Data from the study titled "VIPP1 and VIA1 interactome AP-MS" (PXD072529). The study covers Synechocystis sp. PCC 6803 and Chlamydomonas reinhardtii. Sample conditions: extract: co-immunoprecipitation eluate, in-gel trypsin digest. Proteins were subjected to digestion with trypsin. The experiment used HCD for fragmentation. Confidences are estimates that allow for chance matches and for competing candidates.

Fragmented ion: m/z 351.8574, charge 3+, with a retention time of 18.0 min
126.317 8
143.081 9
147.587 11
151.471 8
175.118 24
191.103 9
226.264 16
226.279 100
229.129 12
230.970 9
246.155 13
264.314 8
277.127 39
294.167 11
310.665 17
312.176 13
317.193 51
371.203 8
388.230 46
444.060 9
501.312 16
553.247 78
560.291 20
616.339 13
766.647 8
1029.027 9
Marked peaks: {"internal-AA": 143.08, "b2++": 147.59, "y1": 175.12, "b3++": 191.10, "y2-NH3": 229.13, "y2": 246.16, "b5++": 277.13, "b2": 294.17, "y3": 317.19, "y4-NH3": 371.20, "y4": 388.23, "y5": 501.31, "b5": 553.25, "y6": 616.34}
ID: RHSGDLAAAR 99%
Molecular formula: C42H72N18O14
Intensity explained: 60%
Bond coverage: 8 of 9
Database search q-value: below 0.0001